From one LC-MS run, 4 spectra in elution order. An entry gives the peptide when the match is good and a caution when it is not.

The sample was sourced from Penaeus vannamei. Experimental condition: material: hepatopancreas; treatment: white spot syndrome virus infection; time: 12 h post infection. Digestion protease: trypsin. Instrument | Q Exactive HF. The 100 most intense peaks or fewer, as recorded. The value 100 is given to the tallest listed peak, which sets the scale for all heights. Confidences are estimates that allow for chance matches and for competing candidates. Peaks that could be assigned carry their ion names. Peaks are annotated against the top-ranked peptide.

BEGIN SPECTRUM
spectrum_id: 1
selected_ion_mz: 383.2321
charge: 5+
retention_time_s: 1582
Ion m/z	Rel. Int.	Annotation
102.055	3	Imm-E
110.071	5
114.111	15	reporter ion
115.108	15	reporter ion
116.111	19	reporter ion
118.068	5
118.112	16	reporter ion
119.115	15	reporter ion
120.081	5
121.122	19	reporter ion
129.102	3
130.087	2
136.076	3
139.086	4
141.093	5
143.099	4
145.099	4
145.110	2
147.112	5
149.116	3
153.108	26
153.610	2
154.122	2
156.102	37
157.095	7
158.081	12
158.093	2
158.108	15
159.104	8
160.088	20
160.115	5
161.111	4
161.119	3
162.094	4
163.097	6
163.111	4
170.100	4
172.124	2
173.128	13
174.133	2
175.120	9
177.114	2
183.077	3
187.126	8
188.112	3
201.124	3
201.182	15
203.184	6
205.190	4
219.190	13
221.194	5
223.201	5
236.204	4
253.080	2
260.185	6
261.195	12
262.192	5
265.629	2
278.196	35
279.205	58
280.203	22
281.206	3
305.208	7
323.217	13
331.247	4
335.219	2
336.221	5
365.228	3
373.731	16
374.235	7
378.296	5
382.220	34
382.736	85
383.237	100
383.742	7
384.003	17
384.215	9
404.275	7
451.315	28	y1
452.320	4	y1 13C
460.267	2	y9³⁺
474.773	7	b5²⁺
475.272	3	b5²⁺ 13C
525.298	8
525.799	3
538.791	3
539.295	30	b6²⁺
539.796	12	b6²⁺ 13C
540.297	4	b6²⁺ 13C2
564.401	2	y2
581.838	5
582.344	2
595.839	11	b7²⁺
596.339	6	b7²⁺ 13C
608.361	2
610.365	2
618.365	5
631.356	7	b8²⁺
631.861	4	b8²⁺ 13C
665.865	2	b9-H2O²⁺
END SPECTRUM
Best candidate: TK(itraq8)REEELASLK(itraq8) - high
Elemental formula: C69[13C]14H146N22[15N]2O26
Theoretical neutral mass: 1911.1250 Da
Cleavages seen: 7 of 10
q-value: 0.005
Species: Penaeus vannamei
Precursor neutral mass: 1911.124 Da
Order not shown by the fragments: T1-K2, R3-E5

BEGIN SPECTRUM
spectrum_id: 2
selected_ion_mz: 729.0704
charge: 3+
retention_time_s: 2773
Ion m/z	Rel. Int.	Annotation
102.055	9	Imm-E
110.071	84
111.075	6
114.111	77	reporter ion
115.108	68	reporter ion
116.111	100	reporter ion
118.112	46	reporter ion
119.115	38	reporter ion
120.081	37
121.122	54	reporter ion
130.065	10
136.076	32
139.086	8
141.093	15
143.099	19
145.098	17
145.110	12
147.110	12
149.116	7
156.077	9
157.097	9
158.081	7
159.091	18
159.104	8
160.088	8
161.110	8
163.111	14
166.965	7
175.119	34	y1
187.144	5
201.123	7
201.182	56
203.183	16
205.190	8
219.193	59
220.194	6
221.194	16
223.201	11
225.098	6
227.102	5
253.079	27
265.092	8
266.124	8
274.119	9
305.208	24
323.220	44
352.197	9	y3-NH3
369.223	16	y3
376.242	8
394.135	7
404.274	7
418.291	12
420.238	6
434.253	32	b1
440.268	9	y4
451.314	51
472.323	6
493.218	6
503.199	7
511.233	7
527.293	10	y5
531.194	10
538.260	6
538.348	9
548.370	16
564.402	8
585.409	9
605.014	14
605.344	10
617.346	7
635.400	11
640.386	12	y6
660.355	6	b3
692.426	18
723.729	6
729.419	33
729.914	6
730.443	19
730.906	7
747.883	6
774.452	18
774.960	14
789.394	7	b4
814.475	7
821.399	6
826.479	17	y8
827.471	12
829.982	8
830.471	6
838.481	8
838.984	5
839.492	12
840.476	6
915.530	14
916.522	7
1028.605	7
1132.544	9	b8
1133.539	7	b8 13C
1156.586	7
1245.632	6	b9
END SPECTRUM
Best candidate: (itraq8)-EPEESQAGLISVISAPPR with an M+1 precursor - high
Elemental formula: C88[13C]7H158N25[15N]O32
Theoretical neutral mass: 2183.1741 Da
Cleavages seen: 11 of 17
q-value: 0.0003
Species: Penaeus vannamei
Precursor neutral mass: 2184.189 Da (M+1 peak)
Order not shown by the fragments: P2-E3, S5-G8, S11-V12

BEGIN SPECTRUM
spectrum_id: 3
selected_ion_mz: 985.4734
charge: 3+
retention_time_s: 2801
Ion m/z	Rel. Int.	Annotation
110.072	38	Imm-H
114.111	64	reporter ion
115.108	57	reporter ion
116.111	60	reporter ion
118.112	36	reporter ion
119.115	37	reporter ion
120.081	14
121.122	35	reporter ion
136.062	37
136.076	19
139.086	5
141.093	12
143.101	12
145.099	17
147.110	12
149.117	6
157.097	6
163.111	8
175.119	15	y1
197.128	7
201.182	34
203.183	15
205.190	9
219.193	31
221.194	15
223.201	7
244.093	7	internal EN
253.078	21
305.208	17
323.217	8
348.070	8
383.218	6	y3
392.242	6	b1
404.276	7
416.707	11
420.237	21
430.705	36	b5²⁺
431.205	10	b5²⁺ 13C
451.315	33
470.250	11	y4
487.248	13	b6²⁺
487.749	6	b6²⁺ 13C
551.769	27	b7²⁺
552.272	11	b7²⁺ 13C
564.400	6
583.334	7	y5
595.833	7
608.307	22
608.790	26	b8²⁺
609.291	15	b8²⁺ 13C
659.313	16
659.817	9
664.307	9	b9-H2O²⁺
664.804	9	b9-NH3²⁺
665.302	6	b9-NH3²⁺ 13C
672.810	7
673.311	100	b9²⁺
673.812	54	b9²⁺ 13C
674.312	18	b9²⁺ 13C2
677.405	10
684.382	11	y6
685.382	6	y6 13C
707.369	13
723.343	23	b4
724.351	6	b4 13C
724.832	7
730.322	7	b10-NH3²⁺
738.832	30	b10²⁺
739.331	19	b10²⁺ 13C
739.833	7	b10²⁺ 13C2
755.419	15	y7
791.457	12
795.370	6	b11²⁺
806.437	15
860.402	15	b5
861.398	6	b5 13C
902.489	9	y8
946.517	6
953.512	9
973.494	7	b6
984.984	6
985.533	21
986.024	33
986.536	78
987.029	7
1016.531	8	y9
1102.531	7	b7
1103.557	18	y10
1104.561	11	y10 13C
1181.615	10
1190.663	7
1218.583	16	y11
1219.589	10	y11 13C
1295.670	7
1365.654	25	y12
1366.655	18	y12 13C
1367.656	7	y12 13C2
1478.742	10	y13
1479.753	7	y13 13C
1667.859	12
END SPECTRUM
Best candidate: (itraq8)-STDDHLENEMIFDSNFATLSHAR - moderate
Precursor neutral mass: 2953.398 Da

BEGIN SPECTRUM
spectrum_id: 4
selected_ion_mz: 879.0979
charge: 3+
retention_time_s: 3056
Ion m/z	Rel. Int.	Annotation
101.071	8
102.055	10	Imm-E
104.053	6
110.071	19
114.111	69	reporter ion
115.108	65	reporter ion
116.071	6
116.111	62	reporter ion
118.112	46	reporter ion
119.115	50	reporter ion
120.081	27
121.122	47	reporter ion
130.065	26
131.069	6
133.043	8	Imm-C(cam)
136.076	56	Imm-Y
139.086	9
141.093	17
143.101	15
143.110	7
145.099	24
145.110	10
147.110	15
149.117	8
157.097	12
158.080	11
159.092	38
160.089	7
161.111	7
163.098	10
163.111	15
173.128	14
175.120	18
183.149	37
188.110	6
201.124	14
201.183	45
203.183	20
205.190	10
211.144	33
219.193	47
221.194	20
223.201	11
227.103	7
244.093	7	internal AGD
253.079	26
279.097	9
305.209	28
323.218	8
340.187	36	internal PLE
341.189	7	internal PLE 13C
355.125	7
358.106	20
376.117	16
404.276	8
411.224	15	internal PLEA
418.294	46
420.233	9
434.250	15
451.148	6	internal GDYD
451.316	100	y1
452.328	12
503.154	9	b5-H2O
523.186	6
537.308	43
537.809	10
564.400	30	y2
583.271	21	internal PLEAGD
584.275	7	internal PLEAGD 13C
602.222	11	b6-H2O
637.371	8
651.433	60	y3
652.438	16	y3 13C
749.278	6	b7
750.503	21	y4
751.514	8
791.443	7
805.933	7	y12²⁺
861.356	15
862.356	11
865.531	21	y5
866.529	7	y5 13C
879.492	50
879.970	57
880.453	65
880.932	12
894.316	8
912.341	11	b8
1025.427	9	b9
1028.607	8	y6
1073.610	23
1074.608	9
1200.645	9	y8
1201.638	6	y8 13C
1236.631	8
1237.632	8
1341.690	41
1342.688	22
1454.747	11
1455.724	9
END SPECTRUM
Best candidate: DGSC(cam)TVEYIPLEAGDYDVSIK(itraq8) - very high
Elemental formula: C108[13C]7H179N26[15N]O41S
Theoretical neutral mass: 2634.2678 Da
Cleavages seen: 10 of 20
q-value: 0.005
Species: Penaeus vannamei
Precursor neutral mass: 2634.272 Da
Order not shown by the fragments: D1-E7, P10-A13, G14-D15